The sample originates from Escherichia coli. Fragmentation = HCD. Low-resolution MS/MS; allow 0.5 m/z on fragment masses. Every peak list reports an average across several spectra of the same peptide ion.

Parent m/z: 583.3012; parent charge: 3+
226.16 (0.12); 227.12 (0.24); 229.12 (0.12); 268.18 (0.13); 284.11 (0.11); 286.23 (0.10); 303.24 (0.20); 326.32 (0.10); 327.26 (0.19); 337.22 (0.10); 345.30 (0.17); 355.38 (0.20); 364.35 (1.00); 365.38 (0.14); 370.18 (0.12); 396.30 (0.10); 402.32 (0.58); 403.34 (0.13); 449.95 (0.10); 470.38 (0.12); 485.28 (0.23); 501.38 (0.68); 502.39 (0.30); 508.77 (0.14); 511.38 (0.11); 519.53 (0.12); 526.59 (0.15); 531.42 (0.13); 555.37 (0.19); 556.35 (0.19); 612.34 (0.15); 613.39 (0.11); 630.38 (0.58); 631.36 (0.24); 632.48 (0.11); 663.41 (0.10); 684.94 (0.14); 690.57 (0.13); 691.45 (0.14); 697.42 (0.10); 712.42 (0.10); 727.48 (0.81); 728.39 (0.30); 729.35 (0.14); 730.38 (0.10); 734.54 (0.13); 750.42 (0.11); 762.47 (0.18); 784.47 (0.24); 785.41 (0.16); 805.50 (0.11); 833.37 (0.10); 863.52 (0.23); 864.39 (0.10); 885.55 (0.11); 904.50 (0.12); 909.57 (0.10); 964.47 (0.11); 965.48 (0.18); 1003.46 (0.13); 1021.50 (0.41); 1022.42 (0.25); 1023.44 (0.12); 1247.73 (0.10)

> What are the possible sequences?
KPL[Label:13C(6)]WC[Carbamidomethyl]GDTGPEVVQR [99%]

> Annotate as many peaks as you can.
y2 at 303.24, y3 at 402.32, y4 at 501.38, y5 at 630.38, y6 at 727.48, y6^2 at 364.35, y7 at 784.47, y8 at 885.55, b2 at 226.16, b3 at 345.30, b4 at 531.42, b5 at 691.45, b7 at 863.52, b8 at 964.47, b9 at 1021.50, b9^2 at 511.38, b11 at 1247.73, y2-17 at 286.23, b3-18 at 327.26, a5 at 663.41, y3 13C at 403.34, y4 13C at 502.39, y5 13C at 631.36, y6 13C at 728.39, b7 13C at 864.39, b9 13C at 1022.42